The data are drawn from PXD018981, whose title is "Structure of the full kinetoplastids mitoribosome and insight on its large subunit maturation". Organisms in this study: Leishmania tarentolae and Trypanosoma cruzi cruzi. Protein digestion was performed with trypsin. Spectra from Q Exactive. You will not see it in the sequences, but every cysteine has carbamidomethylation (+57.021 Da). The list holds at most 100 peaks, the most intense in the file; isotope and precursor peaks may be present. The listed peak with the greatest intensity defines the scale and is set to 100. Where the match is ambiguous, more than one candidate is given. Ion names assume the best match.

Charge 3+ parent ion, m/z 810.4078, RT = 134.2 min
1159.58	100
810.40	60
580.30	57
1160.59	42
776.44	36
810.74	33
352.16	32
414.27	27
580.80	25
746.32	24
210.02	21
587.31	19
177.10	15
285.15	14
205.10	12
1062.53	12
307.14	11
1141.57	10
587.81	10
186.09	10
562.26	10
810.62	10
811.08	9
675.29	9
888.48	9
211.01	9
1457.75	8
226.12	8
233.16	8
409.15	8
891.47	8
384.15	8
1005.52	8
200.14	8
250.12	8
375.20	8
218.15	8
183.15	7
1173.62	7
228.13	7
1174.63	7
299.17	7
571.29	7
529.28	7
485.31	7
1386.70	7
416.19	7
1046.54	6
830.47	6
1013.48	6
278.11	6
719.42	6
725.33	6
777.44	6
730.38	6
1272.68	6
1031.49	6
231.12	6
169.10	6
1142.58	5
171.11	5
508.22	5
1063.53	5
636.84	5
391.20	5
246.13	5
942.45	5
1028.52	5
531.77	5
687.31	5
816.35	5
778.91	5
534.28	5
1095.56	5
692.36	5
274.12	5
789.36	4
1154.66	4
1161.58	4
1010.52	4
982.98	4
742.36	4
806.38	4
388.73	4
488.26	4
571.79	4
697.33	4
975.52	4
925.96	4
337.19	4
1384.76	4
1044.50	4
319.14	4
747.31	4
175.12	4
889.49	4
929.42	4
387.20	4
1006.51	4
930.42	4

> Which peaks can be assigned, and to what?
169.10 internal-AP | 171.11 internal-VA | 177.10 a2 | 186.09 internal-AN | 200.14 y2-H2O | 205.10 b2 | 218.15 y2 | 228.13 internal-LN | 231.12 internal-MV | 250.12 internal-NY-CO | 278.11 internal-NY | 285.15 internal-VAN | 299.17 internal-ANL | 352.16 b3 | 375.20 internal-FLN | 384.15 internal-PGGGN[Deamidated] | 388.73 y8 2+ | 391.20 internal-LNY | 409.15 internal-NYM | 414.27 y4 | 416.19 internal-MVAN | 485.31 y5 | 508.22 internal-NYMV | 531.77 y12 2+ | 562.26 b5-NH3 | 580.30 y13 2+ | 580.80 y13 2+ isotope | 636.84 y14 2+ | 719.42 y7 | 725.33 b6-NH3 | 742.36 b6 | 776.44 y8 | 777.44 y8 isotope | 778.91 y17 2+ | 891.47 y9 | 925.96 y19 2+ | 982.98 y20 2+ | 1005.52 y11 | 1006.51 y11 isotope | 1062.53 y12 | 1063.53 y12 isotope | 1159.58 y13 | 1160.59 y13 isotope | 1161.58 y13 2nd isotope | 1272.68 y14 | 1386.70 y15 | 1457.75 y16

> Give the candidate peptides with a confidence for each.
GFFLNYMVANLPGGGN[Deamidated]GPHAPVAK
P(correct): 0.99
Runners-up: -

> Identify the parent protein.
Phosphatidylethanolamine-binding protein (C3747_12g412, A0A2V2WTJ3, Trypanosoma cruzi), residues 271 to 294 (other genes whose proteins hold it: 3).

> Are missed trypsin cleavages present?
Zero.

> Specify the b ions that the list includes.
b2, b3 and b6.